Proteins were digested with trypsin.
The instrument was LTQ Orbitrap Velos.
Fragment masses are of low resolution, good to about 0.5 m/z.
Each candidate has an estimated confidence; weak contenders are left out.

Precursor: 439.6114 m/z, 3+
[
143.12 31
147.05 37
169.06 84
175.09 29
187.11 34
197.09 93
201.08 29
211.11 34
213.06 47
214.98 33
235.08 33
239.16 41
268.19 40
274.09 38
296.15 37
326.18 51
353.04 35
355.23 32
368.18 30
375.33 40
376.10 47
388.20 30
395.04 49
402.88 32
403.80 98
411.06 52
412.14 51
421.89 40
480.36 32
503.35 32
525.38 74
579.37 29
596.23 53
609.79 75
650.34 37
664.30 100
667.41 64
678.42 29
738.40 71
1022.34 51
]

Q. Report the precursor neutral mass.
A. It is 1315.812 Da, since (m/z − 1.00728) × 3 gives that value.

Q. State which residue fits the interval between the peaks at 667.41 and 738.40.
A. The distance between the peaks is 70.99, which fits the residue mass of alanine (A), 71.04.

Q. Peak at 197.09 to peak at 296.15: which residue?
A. A difference of 99.06 is observed; it matches valine (V), residue mass 99.07.

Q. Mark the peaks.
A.
mz,ion
147.05,y1 +K
388.20,y4 +AAV
525.38,y5 +H
596.23,y6 +A
667.41,y7 +A
738.40,y8 +A
609.79,y13++
197.09,b2 +VP
296.15,b3 +V
480.36,b5 +AI
579.37,b6 +V
650.34,b7 +A
326.18,b7++
175.09,b4-H2O++
169.06,a2
268.19,a3

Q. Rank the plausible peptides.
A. VPVAIVAAAHAAVK, probability 0.99

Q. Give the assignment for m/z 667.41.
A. m/z 667.41: y7, the last 7 residues (AAHAAVK), charge 1+.